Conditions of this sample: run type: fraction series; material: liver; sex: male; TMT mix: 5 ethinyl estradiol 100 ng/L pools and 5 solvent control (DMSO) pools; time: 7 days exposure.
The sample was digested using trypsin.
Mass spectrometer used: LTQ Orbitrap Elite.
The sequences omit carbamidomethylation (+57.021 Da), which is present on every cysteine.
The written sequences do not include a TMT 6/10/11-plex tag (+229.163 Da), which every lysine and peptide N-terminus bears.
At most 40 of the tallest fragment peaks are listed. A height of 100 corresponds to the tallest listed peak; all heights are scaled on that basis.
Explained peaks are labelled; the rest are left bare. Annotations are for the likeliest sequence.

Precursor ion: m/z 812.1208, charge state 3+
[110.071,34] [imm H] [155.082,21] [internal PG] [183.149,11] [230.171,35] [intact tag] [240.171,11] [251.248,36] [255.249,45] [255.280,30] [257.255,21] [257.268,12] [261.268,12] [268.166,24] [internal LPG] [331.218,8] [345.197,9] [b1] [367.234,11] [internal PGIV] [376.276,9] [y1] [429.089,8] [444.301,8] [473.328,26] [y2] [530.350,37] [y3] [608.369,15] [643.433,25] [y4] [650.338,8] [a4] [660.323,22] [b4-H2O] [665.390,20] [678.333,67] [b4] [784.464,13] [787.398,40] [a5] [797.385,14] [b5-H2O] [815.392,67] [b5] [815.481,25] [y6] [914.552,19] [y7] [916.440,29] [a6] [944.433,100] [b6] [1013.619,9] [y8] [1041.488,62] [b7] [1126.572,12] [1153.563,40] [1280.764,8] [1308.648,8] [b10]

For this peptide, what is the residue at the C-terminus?
Residue: lysine (K).

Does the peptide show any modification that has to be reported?
Modifications to report: none.

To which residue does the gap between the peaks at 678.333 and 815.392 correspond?
The step is 137.059; histidine (H) has residue mass 137.059 and matches it.

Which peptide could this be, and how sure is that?
DMTTHEPLPGIVVGDIGPK (99%)